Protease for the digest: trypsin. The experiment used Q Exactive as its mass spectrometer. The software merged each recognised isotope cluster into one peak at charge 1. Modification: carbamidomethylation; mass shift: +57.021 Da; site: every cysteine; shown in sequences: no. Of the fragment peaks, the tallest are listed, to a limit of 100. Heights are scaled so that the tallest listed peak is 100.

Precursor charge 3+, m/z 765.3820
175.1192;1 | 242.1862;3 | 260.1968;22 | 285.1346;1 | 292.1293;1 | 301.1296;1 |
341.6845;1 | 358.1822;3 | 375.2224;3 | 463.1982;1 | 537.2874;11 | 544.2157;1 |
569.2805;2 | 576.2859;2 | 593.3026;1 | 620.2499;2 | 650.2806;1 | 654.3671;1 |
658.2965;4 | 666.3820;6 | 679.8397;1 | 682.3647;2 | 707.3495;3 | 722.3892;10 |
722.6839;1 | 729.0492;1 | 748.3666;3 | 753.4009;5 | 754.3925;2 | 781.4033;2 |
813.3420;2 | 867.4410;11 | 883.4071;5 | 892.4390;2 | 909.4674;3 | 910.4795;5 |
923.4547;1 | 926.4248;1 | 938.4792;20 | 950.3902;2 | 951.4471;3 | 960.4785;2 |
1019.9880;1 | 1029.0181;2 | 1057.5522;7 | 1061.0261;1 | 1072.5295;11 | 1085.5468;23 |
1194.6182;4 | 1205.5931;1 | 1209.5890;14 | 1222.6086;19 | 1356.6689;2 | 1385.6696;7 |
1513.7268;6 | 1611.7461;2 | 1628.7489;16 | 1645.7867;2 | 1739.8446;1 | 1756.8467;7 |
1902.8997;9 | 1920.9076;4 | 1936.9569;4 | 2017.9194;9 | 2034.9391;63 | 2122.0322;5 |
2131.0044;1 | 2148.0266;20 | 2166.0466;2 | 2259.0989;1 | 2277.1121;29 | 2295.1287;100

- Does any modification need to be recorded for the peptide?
  No modification to report.

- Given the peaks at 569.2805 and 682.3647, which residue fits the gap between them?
  They sit 113.0842 apart, and that matches leucine or isoleucine (L/I) (residue mass 113.0841).

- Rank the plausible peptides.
  NSRPNIANAFHYQDKYDLK
Confidence: 99%

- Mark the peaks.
  - y2-H2O, 242.1862
- y2, 260.1968
- internal-FH, 285.1346
- internal-YQ, 292.1293
- internal-HY, 301.1296
- b6(2+), 341.6845
- b3, 358.1822
- y3, 375.2224
- internal-HYQD, 544.2157
- b5, 569.2805
- a6, 654.3671
- y5, 666.3820
- b6, 682.3647
- b13-H2O(2+), 748.3666
- b7, 753.4009
- y6, 781.4033
- b8, 867.4410
- y7-NH3, 892.4390
- y7, 909.4674
- a9, 910.4795
- b9, 938.4792
- b16-H2O(2+), 951.4471
- a10, 1057.5522
- y8, 1072.5295
- b10, 1085.5468
- a11, 1194.6182
- y9, 1209.5890
- b11, 1222.6086
- y10, 1356.6689
- b12, 1385.6696
- b13, 1513.7268
- b14, 1628.7489
- b15, 1756.8467
- b16-NH3, 1902.8997
- y16, 1936.9569
- b17-NH3, 2017.9194
- b17, 2034.9391
- b18-NH3, 2131.0044
- b18, 2148.0266

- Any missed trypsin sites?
  The count is 1, after K15.

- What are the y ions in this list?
  y2, y3, y5, y6, y7, y8, y9, y10 and y16.

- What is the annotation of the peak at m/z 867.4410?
  The signal at m/z 867.4410 is annotated b8: the first 8 residues (NSRPNIAN), charge 1+.

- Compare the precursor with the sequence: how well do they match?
  The error is +0.1 ppm, given a calculated m/z of 765.3819.